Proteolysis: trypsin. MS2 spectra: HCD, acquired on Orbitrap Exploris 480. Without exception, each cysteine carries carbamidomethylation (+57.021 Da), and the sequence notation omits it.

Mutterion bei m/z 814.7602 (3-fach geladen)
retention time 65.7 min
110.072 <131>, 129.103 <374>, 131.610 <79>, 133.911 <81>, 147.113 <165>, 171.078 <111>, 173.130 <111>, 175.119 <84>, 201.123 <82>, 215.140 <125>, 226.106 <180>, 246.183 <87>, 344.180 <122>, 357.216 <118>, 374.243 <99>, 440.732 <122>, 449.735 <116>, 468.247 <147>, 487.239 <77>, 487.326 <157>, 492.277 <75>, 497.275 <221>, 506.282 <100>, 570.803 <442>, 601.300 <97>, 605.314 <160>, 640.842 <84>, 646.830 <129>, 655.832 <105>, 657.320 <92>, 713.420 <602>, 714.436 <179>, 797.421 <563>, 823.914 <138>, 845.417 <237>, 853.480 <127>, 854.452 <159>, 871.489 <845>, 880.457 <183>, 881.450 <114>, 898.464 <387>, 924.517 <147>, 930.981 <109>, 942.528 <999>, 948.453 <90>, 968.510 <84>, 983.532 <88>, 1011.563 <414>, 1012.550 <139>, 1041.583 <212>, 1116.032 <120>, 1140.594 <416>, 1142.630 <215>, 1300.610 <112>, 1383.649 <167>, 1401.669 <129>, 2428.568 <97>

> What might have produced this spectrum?
VTERDPVTLECTVAGTPELQVK (almost certain, 99%)

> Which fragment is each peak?
y1 147.113
y2 246.183
y3 374.243
y4 487.326
y6 713.420
y6 2+ 357.216
y8 871.489
y9 942.528
y10 1041.583
y11 1142.630
b2 201.123
b5 601.300
b7 797.421
b8 898.464
b8 2+ 449.735
b9 1011.563
b9 2+ 506.282
b10 1140.594
b10 2+ 570.803
b11 1300.610
b12 1401.669
y1-H2O 129.103
y8-H2O 853.480
y8-NH3 854.452
y9-H2O 924.517
b8-H2O 880.457
b8-NH3 881.450
b8-H2O 2+ 440.732
b9-H2O 2+ 497.275
b12-H2O 1383.649
a2 173.130
internal TL 215.140
internal TLE 344.180
internal PELQ 468.247

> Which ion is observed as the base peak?
The identity of the m/z 942.528 peak is y9: the last 9 residues (AGTPELQVK), charge 1+.